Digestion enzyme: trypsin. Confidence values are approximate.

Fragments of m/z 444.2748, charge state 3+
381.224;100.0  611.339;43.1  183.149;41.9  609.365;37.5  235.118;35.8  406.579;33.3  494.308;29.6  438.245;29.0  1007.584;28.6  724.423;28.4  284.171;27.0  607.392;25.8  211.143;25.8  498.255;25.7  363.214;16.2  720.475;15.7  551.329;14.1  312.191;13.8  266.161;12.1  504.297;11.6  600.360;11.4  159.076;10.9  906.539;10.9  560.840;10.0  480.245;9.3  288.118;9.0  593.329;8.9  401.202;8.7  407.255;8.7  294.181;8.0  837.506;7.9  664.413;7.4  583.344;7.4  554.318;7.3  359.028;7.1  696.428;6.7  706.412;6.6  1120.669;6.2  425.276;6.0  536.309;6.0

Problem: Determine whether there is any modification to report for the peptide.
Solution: Yes, modified as follows: carbamidomethylation on E5.

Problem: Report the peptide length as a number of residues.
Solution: Residues: 11.

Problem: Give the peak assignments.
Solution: 284.171 y2, 381.224 y3, 494.308 y4, 607.392 y5, 720.475 y6, 906.539 y7, 1007.584 y8, 504.297 y8^2, 1120.669 y9, 560.840 y9^2, 609.365 y10^2, 406.579 y10^3, 211.143 b2, 425.276 b4, 611.339 b5, 724.423 b6, 837.506 b7, 266.161 y2-H2O, 363.214 y3-H2O, 600.360 y10-H2O^2, 593.329 b5-H2O, 706.412 b6-H2O, 183.149 a2, 583.344 a5, 696.428 a6, 235.118 PH internal, 288.118 TE(cam) internal, 294.181 PLT-H2O internal, 312.191 PLT internal, 401.202 LTE(cam) internal, 498.255 PLTE(cam) internal

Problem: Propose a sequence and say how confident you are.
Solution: IPLTE(cam)LLLPHK - 0.90